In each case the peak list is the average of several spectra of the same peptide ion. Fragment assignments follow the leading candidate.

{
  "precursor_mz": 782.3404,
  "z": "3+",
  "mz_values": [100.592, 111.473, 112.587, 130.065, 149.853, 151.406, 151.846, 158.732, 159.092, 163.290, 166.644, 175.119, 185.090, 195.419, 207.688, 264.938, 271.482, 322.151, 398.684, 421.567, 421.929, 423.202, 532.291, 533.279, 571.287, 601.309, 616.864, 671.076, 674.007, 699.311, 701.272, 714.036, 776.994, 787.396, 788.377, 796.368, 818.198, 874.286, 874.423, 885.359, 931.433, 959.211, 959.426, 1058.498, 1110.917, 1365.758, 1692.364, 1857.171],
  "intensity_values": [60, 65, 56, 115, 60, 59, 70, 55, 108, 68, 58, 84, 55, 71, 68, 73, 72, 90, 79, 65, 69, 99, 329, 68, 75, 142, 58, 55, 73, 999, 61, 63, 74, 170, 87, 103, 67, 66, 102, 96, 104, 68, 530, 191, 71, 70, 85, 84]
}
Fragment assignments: y1 +R at 175.119; y2 +M[Oxidation] at 322.151; y4 +PI at 532.291; y6 +WS[Phospho] at 885.359; b2 +[iTRAQ4plex]-YD at 423.202; b4 +FE at 699.311; b5 +P at 796.368; b6 +Y at 959.426; b7 +V at 1058.498; y5-H3PO4 at 601.309; y6-H3PO4 at 787.396; y7-H3PO4 at 874.423; a6 at 931.433; imm W at 159.092
Potential peptides:
- [iTRAQ4plex]-YDFEPYVSNNSWS[Phospho]PIM[Oxidation]R | 55%
- [iTRAQ4plex]-YDFEPYVSNNS[Phospho]WSPIM[Oxidation]R | 45%
Positional isomers that this scan does not fully resolve.
From protein: Rho GTPase-activating protein 45 (Arhgap45, Q3TBD2) | Protein positions: 556-572

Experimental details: The sample comes from Mus musculus. Fragmentation was done with HCD.